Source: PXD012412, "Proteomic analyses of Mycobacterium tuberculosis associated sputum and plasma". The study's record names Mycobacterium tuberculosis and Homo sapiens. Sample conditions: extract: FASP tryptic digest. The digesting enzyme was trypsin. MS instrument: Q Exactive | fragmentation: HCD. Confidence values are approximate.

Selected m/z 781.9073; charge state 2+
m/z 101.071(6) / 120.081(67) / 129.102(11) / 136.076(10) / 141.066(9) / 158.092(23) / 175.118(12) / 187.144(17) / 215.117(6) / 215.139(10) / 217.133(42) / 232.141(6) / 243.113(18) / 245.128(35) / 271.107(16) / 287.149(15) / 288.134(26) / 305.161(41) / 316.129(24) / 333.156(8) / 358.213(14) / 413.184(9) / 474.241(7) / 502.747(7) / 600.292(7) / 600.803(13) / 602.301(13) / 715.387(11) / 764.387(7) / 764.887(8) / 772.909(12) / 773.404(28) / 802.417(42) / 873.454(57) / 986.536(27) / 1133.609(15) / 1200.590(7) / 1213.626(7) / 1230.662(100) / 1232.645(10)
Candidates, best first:
1. [+57.0215]-QFPFLASIQNQGR	55%
Measured neutral mass: 1561.800 Da
Labelled peaks: y11 (1230.662); immonium F (120.081); y8 (873.454); y7 (802.417); internal FP-CO (217.133); a2 (305.161); internal FP (245.128); y9 (986.536); b2-NH3 (316.129); a1 (158.092); y10 (1133.609); internal PFL (358.213); y5 (602.301); y1 (175.118); precursor-H2O 2+ (772.909); y6 (715.387); b3-NH3 (413.184); b2 (333.156); y4 (474.241); y11-NH3 (1213.626); immonium Q (101.071); y2-NH3 (215.117); y2 (232.141)